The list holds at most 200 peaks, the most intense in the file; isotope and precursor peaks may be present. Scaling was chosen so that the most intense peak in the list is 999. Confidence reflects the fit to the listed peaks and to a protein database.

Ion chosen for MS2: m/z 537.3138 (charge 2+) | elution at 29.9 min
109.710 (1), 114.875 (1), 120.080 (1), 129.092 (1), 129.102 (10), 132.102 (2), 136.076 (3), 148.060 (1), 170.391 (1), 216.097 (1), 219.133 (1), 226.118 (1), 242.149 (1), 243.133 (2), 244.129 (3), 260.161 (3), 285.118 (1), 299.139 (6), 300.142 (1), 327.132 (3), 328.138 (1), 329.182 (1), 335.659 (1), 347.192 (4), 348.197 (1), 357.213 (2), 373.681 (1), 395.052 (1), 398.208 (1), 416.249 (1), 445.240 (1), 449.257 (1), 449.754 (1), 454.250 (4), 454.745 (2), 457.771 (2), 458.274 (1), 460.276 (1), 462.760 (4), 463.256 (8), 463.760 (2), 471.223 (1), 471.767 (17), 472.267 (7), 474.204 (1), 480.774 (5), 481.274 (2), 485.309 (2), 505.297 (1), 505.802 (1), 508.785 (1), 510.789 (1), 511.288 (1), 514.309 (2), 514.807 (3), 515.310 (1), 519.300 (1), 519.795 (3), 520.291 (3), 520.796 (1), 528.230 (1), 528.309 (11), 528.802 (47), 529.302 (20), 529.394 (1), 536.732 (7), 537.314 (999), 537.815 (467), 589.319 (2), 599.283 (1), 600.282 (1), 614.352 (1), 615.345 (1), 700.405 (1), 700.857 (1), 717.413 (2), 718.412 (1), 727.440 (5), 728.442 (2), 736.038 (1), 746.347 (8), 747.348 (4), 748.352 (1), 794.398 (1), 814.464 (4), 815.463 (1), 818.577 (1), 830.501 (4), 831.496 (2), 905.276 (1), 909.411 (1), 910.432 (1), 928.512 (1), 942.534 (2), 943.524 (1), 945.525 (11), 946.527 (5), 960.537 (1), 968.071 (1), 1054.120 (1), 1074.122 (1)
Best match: KDLKELSQL [secure]
Elemental formula: C47H84N12O16
Matched intensity: 94%
Observed mass: 1072.613 Da
Marked peaks:
  132.102 y1
  216.097 int(SQ)
  226.118 b2-H2O
  242.149 y2-H2O
  243.133 y2-NH3
  244.129 b2
  260.161 y2
  329.182 y3-H2O
  347.192 y3
  348.197 y3+i
  357.213 b3
  460.276 y4
  462.760 b8-H2O(2+)
  463.256 b8-NH3(2+)
  463.760 b8-NH3(2+)+i
  471.767 b8(2+)
  472.267 b8(2+)+i
  485.309 b4
  528.309 precursor-H2O(2+)
  528.802 precursor-NH3(2+)
  529.302 precursor-NH3(2+)+i
  537.314 precursor(2+)
  537.815 precursor(2+)+i
  589.319 y5
  614.352 b5
  717.413 y6
  718.412 y6+i
  727.440 b6
  728.442 b6+i
  814.464 b7
  815.463 b7+i
  830.501 y7
  942.534 b8
  945.525 y8
  946.527 y8+i

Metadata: Peptides were fragmented with HCD. The sample consists of synthetic peptides.